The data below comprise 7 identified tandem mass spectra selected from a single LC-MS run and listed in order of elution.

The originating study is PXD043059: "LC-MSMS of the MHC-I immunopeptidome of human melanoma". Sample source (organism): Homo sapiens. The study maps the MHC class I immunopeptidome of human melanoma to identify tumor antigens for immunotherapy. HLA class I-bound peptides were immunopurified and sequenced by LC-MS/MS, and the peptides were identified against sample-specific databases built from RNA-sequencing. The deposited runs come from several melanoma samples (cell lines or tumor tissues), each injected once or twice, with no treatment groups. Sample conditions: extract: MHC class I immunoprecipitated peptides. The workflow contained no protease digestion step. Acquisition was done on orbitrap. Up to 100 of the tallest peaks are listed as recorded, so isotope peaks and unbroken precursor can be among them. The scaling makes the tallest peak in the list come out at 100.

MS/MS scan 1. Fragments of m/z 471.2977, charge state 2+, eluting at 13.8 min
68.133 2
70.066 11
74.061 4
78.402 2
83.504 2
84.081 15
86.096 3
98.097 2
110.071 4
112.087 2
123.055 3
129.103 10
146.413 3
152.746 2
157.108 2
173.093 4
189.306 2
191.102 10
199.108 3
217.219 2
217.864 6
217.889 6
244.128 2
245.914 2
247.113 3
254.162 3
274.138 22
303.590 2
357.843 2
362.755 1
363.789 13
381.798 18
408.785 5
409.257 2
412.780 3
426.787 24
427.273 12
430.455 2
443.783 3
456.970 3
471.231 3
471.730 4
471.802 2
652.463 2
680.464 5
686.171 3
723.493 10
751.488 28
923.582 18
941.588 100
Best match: RPKKGLATA, strong
Explained intensity: 48%
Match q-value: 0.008
Annotated peaks:
ion	m/z
precursor	941.588
b7	751.488
K-NH3 immonium	84.081
P immonium	70.066
y2	191.102
b6	680.464
y2-H2O	173.093
T immonium	74.061
b2	254.162
L/I immonium	86.096
a6	652.463
y3-H2O	244.128
R-NH3 immonium	112.087

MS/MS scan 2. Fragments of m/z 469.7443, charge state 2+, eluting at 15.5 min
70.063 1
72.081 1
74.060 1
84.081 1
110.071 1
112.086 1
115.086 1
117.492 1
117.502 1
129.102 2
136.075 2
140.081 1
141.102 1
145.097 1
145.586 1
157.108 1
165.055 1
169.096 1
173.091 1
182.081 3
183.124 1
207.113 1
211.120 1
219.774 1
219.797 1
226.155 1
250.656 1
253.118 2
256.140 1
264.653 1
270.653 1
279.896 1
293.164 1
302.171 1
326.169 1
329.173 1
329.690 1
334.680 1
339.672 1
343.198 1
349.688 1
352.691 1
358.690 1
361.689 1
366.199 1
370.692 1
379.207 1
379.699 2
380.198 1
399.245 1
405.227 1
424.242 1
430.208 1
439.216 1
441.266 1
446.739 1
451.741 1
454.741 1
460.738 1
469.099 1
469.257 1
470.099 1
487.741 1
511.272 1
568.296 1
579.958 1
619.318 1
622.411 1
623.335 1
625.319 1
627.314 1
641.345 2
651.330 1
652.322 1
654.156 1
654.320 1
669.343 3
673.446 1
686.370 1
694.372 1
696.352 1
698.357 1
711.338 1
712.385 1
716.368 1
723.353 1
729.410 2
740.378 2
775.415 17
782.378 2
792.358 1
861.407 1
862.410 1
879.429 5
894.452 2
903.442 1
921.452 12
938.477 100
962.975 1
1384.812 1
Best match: RAGRSGTAY, strong
Explained intensity: 66%
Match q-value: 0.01
Annotated peaks:
ion	m/z
precursor	938.477
y1	182.081
b7-NH3	669.343
b8-NH3	740.378
y8	782.378
Y immonium	136.075
y2	253.118
b8^2	379.207
precursor-H2O^2	460.738
b4	441.266
b6-NH3	568.296
y7	711.338
b7	686.370
b5^2	264.653
T immonium	74.060
b8-NH3^2	370.692
R-NH3 immonium	112.086
b5-NH3^2	256.140
b6^2	293.164
b4-NH3	424.242
b5-NH3	511.272
b2-NH3	211.120
y6	654.320
b7-H2O^2	334.680

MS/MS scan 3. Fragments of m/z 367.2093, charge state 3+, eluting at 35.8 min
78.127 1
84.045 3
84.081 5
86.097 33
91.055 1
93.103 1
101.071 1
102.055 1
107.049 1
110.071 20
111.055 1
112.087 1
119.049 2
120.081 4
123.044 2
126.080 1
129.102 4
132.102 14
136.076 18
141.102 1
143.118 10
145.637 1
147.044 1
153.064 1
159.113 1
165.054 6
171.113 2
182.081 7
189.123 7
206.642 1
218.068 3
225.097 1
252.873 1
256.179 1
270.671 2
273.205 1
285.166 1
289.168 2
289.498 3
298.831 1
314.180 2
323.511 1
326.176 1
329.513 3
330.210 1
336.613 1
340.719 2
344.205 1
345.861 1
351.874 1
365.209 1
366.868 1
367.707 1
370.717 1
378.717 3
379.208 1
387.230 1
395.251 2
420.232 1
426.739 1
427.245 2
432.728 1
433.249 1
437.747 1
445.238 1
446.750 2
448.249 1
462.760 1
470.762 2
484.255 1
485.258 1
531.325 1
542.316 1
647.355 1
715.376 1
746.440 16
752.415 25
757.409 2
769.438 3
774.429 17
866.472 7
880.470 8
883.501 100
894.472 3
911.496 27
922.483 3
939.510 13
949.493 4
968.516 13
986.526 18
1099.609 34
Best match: RVRFQSHGL, strong
Explained intensity: 62%
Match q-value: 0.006
Annotated peaks:
ion	m/z
a7	883.501
precursor	1099.609
L/I immonium	86.097
b7	911.496
H immonium	110.071
b6	774.429
a6	746.440
y1	132.102
b8	968.516
y2	189.123
b2-NH3^2	120.081
b6-H2O^2	378.717
b7-NH3	894.472
Q-NH3 immonium	84.045
b6-NH3	757.409
b3-NH3	395.251
y2-H2O	171.113
Q immonium	101.071
b4-NH3	542.316
b5^2	344.205
b3^2	206.642
R-NH3 immonium	112.087
b6-NH3^2	379.208
b2	256.179

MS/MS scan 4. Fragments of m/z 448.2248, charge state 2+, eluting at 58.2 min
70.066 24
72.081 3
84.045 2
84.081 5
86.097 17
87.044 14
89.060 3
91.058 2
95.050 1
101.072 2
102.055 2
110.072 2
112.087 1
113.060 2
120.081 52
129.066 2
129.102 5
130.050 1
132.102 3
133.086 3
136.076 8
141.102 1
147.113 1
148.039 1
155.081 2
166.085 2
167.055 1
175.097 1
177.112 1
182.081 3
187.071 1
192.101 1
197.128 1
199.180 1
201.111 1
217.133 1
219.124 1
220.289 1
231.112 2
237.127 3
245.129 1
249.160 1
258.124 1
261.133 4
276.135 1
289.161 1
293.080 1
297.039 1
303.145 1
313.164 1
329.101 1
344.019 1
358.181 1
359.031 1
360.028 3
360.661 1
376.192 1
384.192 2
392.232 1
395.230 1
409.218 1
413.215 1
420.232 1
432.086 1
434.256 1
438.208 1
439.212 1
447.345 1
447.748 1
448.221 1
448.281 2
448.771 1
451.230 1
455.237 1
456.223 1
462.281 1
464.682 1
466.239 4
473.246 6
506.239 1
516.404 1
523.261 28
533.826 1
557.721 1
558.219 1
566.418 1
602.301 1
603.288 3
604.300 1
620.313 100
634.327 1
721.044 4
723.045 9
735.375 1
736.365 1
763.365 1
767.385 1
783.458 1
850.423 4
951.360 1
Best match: GAFPGGSRF, very strong
Explained intensity: 61%
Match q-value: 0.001
Annotated peaks:
ion	m/z
y6	620.313
F immonium	120.081
y5	523.261
P immonium	70.066
y4	466.239
y6-NH3	603.288
b2	129.066
a2	101.072
y1	166.085
y7^2	384.192
int. PG	155.081
int. PGGSR	455.237
b3	276.135
int. FP-CO	217.133
precursor^2	448.221
y6-H2O	602.301
R-NH3 immonium	112.087
int. FP	245.129
y7	767.385
int. GGSR	358.181
y5-NH3	506.239
y3	409.218
b3-H2O	258.124

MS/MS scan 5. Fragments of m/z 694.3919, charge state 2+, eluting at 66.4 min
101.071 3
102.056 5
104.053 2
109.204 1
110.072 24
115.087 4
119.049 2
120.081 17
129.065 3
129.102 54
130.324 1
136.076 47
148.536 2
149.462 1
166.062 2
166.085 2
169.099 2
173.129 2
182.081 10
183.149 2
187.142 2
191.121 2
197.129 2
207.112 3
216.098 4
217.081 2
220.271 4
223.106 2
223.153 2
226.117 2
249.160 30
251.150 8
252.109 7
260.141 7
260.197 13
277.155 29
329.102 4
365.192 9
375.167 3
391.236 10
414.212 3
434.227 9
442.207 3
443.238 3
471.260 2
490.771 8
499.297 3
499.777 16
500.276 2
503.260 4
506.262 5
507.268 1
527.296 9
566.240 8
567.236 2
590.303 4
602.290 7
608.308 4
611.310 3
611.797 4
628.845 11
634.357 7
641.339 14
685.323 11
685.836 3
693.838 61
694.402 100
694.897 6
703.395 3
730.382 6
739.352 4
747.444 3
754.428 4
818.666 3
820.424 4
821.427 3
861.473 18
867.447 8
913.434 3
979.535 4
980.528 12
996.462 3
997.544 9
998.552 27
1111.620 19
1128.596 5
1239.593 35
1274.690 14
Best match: IYIHNIKDMKL, very strong
Explained intensity: 46%
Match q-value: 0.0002
Annotated peaks:
ion	m/z
Y immonium	136.076
a2	249.160
b2	277.155
y8	998.552
H immonium	110.072
y9	1111.620
y7	861.473
y8^2	499.777
y10	1274.690
b5	641.339
y2	260.197
b8-NH3	980.528
b10^2	628.845
y3	391.236
b4	527.296
int. IHN	365.192
b8	997.544
int. IH	251.150
b8-NH3^2	490.771
int. MK	260.141
y5	634.357
int. HN	252.109
b9	1128.596
y4	506.262
int. KDMK	503.260
b8-H2O	979.535
b6	754.428
int. KDM	375.167
y6	747.444
int. YIH	414.212
M immonium	104.053
y8^2+i	500.276
int. IH-CO	223.153
y4+i	507.268

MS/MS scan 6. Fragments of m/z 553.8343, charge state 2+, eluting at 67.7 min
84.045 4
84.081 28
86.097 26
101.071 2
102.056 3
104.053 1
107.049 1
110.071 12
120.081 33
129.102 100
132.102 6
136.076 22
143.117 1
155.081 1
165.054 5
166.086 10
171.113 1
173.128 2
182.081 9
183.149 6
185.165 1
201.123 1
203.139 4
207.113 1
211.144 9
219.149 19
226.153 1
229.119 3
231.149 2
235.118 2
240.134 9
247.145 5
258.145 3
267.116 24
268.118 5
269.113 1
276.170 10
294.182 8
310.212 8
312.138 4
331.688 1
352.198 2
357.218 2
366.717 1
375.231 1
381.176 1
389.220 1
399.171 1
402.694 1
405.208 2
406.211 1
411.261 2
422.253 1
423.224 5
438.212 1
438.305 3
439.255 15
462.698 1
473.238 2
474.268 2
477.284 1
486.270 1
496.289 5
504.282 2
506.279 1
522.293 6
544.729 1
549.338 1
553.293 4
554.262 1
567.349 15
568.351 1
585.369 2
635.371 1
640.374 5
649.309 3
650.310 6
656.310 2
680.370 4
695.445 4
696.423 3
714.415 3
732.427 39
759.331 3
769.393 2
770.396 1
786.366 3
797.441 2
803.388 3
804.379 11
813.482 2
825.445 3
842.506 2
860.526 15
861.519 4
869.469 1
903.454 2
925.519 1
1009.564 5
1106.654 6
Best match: VFKPIVEKF, very strong
Explained intensity: 44%
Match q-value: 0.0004
Annotated peaks:
ion	m/z
y6	732.427
F immonium	120.081
K-NH3 immonium	84.081
L/I immonium	86.097
a2	219.149
int. PIVEK	567.349
int. PIVE	439.255
y7	860.526
y2-H2O	276.170
y1	166.086
int. PIV	310.212
y2	294.182
precursor	1106.654
y4	522.293
b2	247.145
y3	423.224
E-H2O immonium	84.045
y6-H2O	714.415
int. KPIV	438.305
E immonium	102.056
y4-H2O	504.282
b5	585.369
b7	813.482
y3-H2O	405.208
y7-H2O	842.506
y6^2	366.717
y5	635.371
y7-NH3^2	422.253
int. PIVEK+i	568.351

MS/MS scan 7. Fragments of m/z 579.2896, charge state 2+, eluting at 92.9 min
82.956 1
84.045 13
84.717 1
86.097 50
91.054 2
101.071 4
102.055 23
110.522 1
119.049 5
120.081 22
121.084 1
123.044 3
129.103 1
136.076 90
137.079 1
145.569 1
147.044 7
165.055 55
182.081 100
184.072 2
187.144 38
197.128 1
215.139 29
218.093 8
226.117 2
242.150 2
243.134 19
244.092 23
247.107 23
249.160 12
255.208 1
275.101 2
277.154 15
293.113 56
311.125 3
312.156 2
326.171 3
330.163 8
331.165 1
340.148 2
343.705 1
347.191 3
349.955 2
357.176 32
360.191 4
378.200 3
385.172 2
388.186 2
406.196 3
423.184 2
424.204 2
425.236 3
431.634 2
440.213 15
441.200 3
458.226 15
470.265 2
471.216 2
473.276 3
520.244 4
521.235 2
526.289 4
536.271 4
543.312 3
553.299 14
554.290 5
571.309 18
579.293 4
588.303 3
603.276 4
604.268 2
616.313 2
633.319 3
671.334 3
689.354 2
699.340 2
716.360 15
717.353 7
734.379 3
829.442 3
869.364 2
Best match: TIDQLYLEY, very strong
Explained intensity: 76%
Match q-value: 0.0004
Annotated peaks:
ion	m/z
y1	182.081
Y immonium	136.076
y2-H2O	293.113
L/I immonium	86.097
a2	187.144
int. IDQ	357.176
b2	215.139
int. DQ	244.092
E immonium	102.055
int. LE	243.134
b5	571.309
b6-H2O	716.360
int. LY	277.154
b4-H2O	440.213
b4	458.226
b5-H2O	553.299
E-H2O immonium	84.045
int. LY-CO	249.160
b3	330.163
b6-NH3	717.353
b5-NH3	554.290
precursor^2	579.293
Q immonium	101.071
int. DQLY	520.244
a5	543.312
y3-H2O	406.196
b6	734.379
y2	311.125
b4-NH3	441.200
b7-H2O	829.442
int. QL	242.150
y3	424.204
b3-H2O	312.156
int. IDQL	470.265
b2-H2O	197.128
Y immonium+i	137.079
b3+i	331.165